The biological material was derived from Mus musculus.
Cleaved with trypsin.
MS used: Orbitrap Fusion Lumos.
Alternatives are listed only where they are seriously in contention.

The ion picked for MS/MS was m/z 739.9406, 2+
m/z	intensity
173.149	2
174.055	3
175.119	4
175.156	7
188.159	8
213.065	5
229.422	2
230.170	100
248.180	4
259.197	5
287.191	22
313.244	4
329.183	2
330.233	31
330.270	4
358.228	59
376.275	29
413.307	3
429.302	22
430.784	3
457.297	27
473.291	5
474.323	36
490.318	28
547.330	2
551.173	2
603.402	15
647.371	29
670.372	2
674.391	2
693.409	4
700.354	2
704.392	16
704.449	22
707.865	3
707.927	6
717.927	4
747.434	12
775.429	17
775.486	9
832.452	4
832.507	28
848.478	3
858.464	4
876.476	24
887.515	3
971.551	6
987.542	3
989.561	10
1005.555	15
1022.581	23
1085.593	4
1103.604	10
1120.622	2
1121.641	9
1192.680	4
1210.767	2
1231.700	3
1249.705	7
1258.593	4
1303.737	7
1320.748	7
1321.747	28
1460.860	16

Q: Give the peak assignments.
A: 376.275 -> y1 | 490.318 -> y2 | 603.402 -> y3 | 704.449 -> y4 | 775.486 -> y5 | 832.507 -> y6 | 1022.581 -> y7 | 1121.641 -> y8 | 1192.680 -> y9 | 287.191 -> b1 | 358.228 -> b2 | 457.297 -> b3 | 647.371 -> b4 | 704.392 -> b5 | 775.429 -> b6 | 876.476 -> b7 | 989.561 -> b8 | 1103.604 -> b9 | 473.291 -> y2-NH3 | 1005.555 -> y7-NH3 | 858.464 -> b7-H2O | 971.551 -> b8-H2O | 1085.593 -> b9-H2O | 259.197 -> a1 | 330.233 -> a2 | 429.302 -> a3 | 747.434 -> a6 | 848.478 -> a7 | 329.183 -> int. TLN | 230.170 -> intact tag

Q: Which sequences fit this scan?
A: (tmt)-GAVW(kyn)GATLNK(tmt)
Probability correct: 0.90

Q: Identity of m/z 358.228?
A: The identity of the m/z 358.228 peak is b2: the first 2 residues (GA), charge 1+.

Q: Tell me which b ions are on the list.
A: b1, b2, b3, b4, b5, b6, b7, b8 and b9.

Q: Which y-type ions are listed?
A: y1, y2, y3, y4, y5, y6, y7, y8 and y9.

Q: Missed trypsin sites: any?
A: No missed sites.